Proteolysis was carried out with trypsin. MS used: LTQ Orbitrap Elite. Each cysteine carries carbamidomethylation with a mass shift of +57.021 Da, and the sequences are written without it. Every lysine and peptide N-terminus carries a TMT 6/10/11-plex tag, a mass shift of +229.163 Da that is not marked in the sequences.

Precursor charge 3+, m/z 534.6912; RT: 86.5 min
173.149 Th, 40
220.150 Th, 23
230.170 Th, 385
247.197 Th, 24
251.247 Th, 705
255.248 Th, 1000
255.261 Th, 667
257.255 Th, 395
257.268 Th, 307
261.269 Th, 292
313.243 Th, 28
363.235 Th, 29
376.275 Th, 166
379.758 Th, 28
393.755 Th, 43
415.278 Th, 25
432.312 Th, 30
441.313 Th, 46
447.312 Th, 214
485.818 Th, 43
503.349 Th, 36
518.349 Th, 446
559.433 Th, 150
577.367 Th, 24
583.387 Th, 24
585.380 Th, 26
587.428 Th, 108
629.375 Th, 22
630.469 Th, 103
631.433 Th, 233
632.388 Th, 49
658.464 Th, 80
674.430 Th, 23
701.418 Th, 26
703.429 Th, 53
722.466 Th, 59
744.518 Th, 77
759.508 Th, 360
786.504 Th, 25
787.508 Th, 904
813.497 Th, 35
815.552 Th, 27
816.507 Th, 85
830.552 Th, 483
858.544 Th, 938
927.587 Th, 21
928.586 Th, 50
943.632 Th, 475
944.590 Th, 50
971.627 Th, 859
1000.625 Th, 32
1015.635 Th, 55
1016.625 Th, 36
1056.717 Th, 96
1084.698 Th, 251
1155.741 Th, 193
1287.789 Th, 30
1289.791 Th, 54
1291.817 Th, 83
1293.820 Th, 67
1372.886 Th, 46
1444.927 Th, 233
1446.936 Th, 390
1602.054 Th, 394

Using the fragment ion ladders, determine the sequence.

Given a precursor m/z of 534.6912 and a charge of 3+, the neutral mass equals 1601.052 Da.

Start at 19.018 (water plus a proton) and follow the y series from the C-terminus:
y1 376.275: +357.257 = K(+229.16)
y2 447.312: +71.037 = A
y3 518.349: +71.037 = A
y4 631.433: +113.084 = L/I
y5 744.518: +113.085 = L/I
y6 815.552: +71.034 = A
y7 944.590: +129.038 = E
y8 1015.635: +71.045 = A
From the last y ion up to MH+: 586.42 = K(+229.16) with the terminal +229.16

b series | from N-terminus | start H+ (1.007):
b1 587.428: +586.421 = K(+229.16) with the terminal +229.16
b2 658.464: +71.036 = A
b3 787.508: +129.044 = E
b4 858.544: +71.036 = A
b5 971.627: +113.083 = L/I
b7 1155.741: +184.114 = a gap that could be A + L/I
Subtracting water and the last b ion from MH+: 428.31 = a gap that could be A + K(+229.16)

Record: peptide KAEALIAAK, matched; mass 1601.048 Da, calculated. Telling L from I takes more than these masses.

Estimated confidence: very high, 99%
Identified fragments: 858.544 (b4+) | 787.508 (b3+) | 971.627 (b5+) | 830.552 (a4+) | 943.632 (a5+) | 518.349 (y3+) | 1602.054 (prec+) | 230.170 (cleaved tag) | 759.508 (a3+) | 631.433 (y4+) | 447.312 (y2+) | 1155.741 (b7+) | 376.275 (y1+) | 559.433 (a1+) | 587.428 (b1+) | 630.469 (a2+) | 658.464 (b2+) | 744.518 (y5+) | 1015.635 (y8+) | 944.590 (y7+) | 815.552 (y6+)